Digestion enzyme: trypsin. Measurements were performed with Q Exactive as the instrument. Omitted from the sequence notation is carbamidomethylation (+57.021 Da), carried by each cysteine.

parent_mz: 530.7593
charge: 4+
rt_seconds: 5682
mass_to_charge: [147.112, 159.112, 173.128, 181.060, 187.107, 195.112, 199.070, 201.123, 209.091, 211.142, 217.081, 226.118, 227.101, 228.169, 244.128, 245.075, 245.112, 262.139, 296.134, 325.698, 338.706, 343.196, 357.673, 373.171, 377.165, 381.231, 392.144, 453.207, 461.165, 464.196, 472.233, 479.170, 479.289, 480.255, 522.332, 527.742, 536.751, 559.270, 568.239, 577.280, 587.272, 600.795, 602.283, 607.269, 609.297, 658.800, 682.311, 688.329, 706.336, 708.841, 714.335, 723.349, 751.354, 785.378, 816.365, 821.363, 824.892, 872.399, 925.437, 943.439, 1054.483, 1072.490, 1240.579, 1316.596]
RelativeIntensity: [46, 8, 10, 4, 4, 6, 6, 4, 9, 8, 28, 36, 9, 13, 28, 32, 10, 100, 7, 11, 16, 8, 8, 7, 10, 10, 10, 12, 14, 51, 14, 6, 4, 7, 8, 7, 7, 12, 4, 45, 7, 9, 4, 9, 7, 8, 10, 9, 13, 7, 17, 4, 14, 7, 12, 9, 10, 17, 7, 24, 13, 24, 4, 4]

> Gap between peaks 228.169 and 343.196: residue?
A gap of 115.027 fits aspartate (D), residue mass 115.027.

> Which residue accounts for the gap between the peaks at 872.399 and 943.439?
The interval measures 71.040 and matches alanine (A), residue mass 71.037.

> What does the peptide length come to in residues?
Its length is 19 residues.

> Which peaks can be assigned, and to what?
147.112 -> y1 +K | 262.139 -> y2 +D | 377.165 -> y3 +D | 464.196 -> y4 +S | 577.280 -> y5 +I | 714.335 -> y6 +H | 357.673 -> y6 2+ | 785.378 -> y7 +A | 872.399 -> y8 +S | 943.439 -> y9 +A | 1072.490 -> y10 +E | 536.751 -> y10 2+ | 600.795 -> y11 2+ +K | 751.354 -> y14 2+ +SVD | 824.892 -> y15 2+ +F | 228.169 -> b2 +VK | 343.196 -> b3 +D | 472.233 -> b4 +E | 706.336 -> b6 +FS | 244.128 -> y2-H2O | 245.112 -> y2-NH3 | 559.270 -> y5-H2O | 925.437 -> y9-H2O | 1054.483 -> y10-H2O | 527.742 -> y10-H2O 2+ | 816.365 -> y15-NH3 2+ | 211.142 -> b2-NH3 | 602.283 -> b5-NH3 | 688.329 -> b6-H2O | 159.112 -> internal SV-CO | 173.128 -> internal IS-CO | 187.107 -> internal SV | 201.123 -> internal IS | 217.081 -> internal DE-CO | 245.075 -> internal DE | 296.134 -> internal SAH | 373.171 -> internal KDE | 392.144 -> internal DEF | 453.207 -> internal HISD

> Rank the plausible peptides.
VKDEFSVDKEASAHISDDK
Estimated confidence: 99%
Other candidates: none

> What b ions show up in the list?
b2, b3, b4 and b6.